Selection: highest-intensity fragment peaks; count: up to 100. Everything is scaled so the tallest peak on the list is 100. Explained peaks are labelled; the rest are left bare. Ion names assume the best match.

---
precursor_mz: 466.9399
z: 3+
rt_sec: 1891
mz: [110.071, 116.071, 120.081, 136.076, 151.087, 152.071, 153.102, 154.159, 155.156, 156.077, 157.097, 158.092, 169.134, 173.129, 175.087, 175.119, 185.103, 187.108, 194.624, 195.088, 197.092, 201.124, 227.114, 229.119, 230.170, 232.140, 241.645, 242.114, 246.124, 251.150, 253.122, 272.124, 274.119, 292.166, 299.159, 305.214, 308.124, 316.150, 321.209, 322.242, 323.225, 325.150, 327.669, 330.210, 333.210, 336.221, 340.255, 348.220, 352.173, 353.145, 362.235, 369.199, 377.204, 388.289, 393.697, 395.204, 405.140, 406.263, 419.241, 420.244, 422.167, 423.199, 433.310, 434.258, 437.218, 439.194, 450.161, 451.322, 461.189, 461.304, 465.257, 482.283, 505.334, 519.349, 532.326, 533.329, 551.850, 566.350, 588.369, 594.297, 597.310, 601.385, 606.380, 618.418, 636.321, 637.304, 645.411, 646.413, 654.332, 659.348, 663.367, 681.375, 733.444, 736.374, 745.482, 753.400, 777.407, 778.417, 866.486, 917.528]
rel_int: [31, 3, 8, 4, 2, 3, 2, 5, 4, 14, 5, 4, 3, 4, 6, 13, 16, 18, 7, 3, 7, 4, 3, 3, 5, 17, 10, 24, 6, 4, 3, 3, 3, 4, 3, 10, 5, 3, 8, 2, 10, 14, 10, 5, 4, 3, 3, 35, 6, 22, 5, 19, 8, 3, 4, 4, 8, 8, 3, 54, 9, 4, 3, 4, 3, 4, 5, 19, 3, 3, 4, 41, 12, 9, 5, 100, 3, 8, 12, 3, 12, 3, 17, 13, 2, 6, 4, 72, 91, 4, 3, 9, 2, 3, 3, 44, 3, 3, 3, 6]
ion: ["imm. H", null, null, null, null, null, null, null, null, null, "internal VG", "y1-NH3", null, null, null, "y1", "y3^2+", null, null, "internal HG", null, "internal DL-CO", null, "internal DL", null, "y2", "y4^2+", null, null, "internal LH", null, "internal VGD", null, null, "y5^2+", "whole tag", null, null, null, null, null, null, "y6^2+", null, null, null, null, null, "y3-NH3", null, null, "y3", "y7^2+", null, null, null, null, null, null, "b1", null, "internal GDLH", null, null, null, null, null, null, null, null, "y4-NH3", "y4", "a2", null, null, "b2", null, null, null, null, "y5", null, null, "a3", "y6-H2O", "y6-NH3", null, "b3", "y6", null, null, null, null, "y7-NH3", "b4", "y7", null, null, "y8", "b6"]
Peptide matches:
1. [TMTpro]-DLLVGDLHGR (secure, 99%)
Modifications: a TMTpro tag on the N-terminus | Calculated monoisotopic mass: 1397.7952 Da | Backbone bonds with an ion: 9 of 9 | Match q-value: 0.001 | Source protein: Low-density lipoprotein receptor-related protein 2 (Lrp2, A2ARV4) | Species: Mus musculus | Observed mass: 1397.798 Da

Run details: This sample is of Mus musculus origin. Conditions of this sample: extract: streptavidin-enriched biotinylated proteins; fraction: fraction 4. Digested with trypsin. How were the ions fragmented? By HCD.